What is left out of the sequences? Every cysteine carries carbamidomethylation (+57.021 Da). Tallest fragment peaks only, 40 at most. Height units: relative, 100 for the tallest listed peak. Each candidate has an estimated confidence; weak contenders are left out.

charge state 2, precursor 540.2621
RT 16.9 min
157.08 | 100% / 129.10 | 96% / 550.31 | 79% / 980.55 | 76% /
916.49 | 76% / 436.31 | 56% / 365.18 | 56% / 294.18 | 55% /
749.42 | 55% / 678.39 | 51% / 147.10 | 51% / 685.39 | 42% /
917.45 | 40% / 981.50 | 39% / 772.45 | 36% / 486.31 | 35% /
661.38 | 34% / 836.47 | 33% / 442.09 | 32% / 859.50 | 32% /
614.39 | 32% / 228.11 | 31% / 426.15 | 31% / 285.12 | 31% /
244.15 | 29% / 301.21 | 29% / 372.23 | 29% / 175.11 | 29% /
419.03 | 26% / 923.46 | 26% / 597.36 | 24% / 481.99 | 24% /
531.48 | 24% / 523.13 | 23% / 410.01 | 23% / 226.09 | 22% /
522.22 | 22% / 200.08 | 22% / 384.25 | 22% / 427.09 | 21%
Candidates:
1. VGSSAQNAAM[Oxidation]K [99%]
Calculated mass: 1078.5077 Da; Precursor mass error: +1.8 ppm; Bond coverage: 10 of 10; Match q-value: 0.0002; From protein: ATP synthase subunit alpha, mitochondrial (Tb427.07.7420, Q9GS23); Location: 411-421; Order not shown by the fragments: none
Interpreted peaks: 129.10 a2; 147.10 y1; 157.08 b2; 226.09 b3-18; 244.15 b3; 294.18 y2; 365.18 y3; 384.25 b5-18; 419.03 y8^2; 436.31 y4; 481.99 y10-18^2; 531.48 p-18^2; 550.31 y5; 678.39 y6; 749.42 y7; 836.47 y8; 923.46 y9; 980.55 y10; 981.50 y10 iso1

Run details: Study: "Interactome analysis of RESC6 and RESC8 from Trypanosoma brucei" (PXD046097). The sample is from Trypanosoma brucei. The sample: strain: procyclic form 29-13; material: mitochondrial extract; extract: streptavidin pulldown of biotinylated proteins; genotype: RESC8-TurboID, RESC14 RNAi. The digest was prepared with trypsin. Spectra from Orbitrap Fusion Lumos, fragmentation method HCD. MS2 resolution: low (0.5 m/z tolerance).